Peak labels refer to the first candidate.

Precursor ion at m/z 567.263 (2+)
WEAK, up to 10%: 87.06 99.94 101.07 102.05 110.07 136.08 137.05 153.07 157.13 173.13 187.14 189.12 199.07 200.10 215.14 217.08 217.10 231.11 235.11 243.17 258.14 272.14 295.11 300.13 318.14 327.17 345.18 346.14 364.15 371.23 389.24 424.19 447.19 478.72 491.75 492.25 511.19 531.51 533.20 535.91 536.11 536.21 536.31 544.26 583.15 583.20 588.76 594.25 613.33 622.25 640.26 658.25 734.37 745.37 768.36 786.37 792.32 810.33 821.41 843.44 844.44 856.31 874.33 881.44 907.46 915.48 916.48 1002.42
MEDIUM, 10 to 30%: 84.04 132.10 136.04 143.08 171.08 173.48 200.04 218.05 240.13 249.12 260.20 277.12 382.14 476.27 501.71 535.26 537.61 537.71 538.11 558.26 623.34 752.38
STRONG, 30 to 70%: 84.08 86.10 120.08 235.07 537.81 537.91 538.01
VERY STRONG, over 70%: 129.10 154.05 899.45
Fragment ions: 899.45 (y7), 235.07 (b2), 84.08 (immonium K-NH3), 86.10 (immonium L/I), 120.08 (immonium F), 260.20 (y2), 171.08 (b2-CH4SO), 623.34 (y5), 752.38 (y6), 535.26 (precursor-CH4SO++), 84.04 (immonium E-H2O), 476.27 (y4), 132.10 (y1), 382.14 (b3), 558.26 (precursor-H2O++), 501.71 (b8++), 511.19 (b4), 346.14 (int(EFS-H2O)), 102.05 (immonium E), 874.33 (b7), 389.24 (y3), 658.25 (b5), 1002.42 (b8), 424.19 (int(FEF)), 447.19 (b4-CH4SO), 318.14 (b3-CH4SO), 594.25 (b5-CH4SO), 881.44 (y7-H2O), 345.18 (int(SEK)), 371.23 (y3-H2O), 243.17 (y2-NH3), 856.31 (b7-H2O), 492.25 (int(FSEK)), 810.33 (b7-CH4SO), 364.15 (int(EFS)), 734.37 (y6-H2O), 327.17 (int(SEK-H2O))
Peptide candidates:
* SM[Oxidation]FEFSEKL 0.99
Modifications: oxidation on M2
Elemental formula: C51H76N10O17S
Monoisotopic mass: 1132.5111 Da
Explained intensity: 43%
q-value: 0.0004
Source protein: Nuclear receptor subfamily 1 group D member 2 (NR1D2, Q14995)
Taxon: Homo sapiens
Order not shown by the fragments: S1-M2

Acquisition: Organism: Homo sapiens. Conditions of this sample: run type: fraction series; strain: SK-N-MC expressing HLA-A*02:01; material: cells; health: Ewing sarcoma; treatment: interferon gamma; dose: 100 IU/mL; time: 24 h; extract: HLA class I peptides (bb7.2 immunoprecipitation); fraction: 8. Enzyme field: none; sample not digested. Fragment spectra were generated by HCD and measured on Orbitrap Fusion.